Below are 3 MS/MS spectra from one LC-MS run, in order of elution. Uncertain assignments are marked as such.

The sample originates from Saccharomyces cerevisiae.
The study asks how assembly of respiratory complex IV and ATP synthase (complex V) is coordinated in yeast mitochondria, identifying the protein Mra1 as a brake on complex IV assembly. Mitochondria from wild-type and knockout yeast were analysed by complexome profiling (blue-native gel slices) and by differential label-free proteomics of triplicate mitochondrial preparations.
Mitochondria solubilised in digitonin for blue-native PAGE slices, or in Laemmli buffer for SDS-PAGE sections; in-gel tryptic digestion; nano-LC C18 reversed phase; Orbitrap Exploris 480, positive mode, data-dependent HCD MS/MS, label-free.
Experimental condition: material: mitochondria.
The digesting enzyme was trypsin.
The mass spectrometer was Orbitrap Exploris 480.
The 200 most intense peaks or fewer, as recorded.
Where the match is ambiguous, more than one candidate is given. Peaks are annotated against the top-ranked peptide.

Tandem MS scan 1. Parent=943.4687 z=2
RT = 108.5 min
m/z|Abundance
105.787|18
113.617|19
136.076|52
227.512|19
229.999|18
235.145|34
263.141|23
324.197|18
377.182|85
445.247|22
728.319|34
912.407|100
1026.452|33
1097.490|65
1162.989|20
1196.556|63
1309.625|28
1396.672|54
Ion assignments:
728.319 y6
912.407 y8
1026.452 y9
1097.490 y10
1196.556 y11
1396.672 y13
263.141 b2
377.182 b3
235.145 a2
136.076 Y immonium
Peptide: YVNLSLVANPSHLESQD, probability 99%
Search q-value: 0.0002
From protein: 2-oxoglutarate dehydrogenase, mitochondrial (KGD1, P20967)
Location: 359-375
Taxon: Saccharomyces cerevisiae
Observed mass: 1884.923 Da
Order not fixed by the main ion series: Y1-V2, S5-L6, P10-S11, H12-D17

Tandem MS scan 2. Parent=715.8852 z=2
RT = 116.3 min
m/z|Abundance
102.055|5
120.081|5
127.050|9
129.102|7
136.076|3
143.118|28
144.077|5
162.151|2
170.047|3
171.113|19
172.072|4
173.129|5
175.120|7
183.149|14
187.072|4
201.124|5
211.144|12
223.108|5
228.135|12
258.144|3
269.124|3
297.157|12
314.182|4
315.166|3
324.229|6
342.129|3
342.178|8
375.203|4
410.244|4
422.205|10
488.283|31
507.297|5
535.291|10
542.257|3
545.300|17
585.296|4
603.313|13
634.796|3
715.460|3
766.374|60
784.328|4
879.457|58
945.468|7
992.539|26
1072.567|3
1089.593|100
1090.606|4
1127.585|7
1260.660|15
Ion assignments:
488.283 y4
603.313 y5
766.374 y6
879.457 y7
992.539 y8
1089.593 y9
545.300 y9(2+)
1260.660 y11
171.113 b2
228.135 b3
342.178 b4
314.182 y2-H2O
315.166 y2-NH3
585.296 y5-H2O
1072.567 y9-NH3
422.205 b5-NH3
535.291 b6-NH3
143.118 a2
144.077 internal GN-CO
172.072 internal GN
183.149 internal PL-CO
211.144 internal PL
269.124 internal GNP
324.229 internal PLL
136.076 Y immonium
Peptide: GLGNPLLYDGVE(me)R(me), probability 80%; or GLGNPLLYD(me)GVE(me)R, probability 10%
From protein: Cytochrome b-c1 complex subunit 2, mitochondrial (QCR2, P07257)
Location: 154-166
Taxon: Saccharomyces cerevisiae
Observed mass: 1429.756 Da

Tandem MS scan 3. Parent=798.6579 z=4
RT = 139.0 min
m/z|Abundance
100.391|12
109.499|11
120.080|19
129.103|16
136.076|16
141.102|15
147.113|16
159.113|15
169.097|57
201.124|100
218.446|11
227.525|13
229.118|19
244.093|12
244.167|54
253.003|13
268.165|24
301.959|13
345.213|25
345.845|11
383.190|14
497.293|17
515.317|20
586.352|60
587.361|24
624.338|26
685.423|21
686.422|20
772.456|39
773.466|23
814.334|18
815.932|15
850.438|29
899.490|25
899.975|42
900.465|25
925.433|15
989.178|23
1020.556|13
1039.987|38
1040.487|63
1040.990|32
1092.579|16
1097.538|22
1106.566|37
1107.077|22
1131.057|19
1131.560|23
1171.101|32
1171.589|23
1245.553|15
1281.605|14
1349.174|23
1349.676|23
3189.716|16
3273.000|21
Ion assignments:
147.113 y1
244.167 y2
345.213 y3
515.317 y5
586.352 y6
685.423 y7
772.456 y8
899.490 y16(2+)
1020.556 y18(2+)
1106.566 y20(2+)
1171.101 y21(2+)
229.118 b2
1281.605 b13
129.103 y1-H2O
624.338 y12-NH3(2+)
1097.538 y20-H2O(2+)
201.124 a2
141.102 internal PA-CO
169.097 internal PA
268.165 internal PAV
136.076 Y immonium
587.361 y6 13C
773.466 y8 13C
1107.077 y20(2+) 13C
Peptide: DIPAVNGAIEGDQ(deam)IVYRDYTDISVAVATPK, probability 30%
Observed mass: 3190.602 Da